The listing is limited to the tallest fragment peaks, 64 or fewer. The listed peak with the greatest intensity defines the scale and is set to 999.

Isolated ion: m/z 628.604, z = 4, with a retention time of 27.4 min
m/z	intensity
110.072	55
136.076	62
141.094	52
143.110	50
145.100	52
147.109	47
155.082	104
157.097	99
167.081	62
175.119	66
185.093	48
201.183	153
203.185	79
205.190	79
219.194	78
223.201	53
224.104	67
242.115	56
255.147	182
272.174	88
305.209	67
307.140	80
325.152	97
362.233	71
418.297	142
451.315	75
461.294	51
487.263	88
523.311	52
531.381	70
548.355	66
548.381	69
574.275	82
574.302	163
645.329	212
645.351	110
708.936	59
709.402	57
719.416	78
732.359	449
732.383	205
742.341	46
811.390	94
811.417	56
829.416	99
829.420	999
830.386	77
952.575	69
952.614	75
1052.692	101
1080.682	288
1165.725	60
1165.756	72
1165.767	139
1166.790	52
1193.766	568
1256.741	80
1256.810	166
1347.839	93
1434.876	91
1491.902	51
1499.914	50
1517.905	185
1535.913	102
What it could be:
1) (+304.21)-GVVRPGPLLPGSTFPSASSQPR [confident]
Theoretical neutral mass: 2510.3912 Da
Cleavages seen: 14 of 21
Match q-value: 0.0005
Species: Felis catus
Annotated peaks:
mz,ion
175.119,y1
224.104,internal PGS-H2O
242.115,internal PGS
255.147,y2-NH3
272.174,y2
362.233,b1
461.294,b2
487.263,y4
574.275,y11-NH3^2
574.302,y5
645.329,y6
708.936,b12-H2O^2
732.359,y7
811.417,y8-H2O
829.416,y8
1052.692,a8
1080.682,b8
1165.767,a9
1193.766,b9
1347.839,b11
1434.876,b12
1517.905,b13-H2O
1535.913,b13

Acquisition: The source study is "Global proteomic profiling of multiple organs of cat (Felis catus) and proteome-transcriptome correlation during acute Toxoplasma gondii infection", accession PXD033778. The sample was obtained from Felis catus. Recorded for this sample: time: 7 days post-infection. Digestion: trypsin. Run on TripleTOF 5600.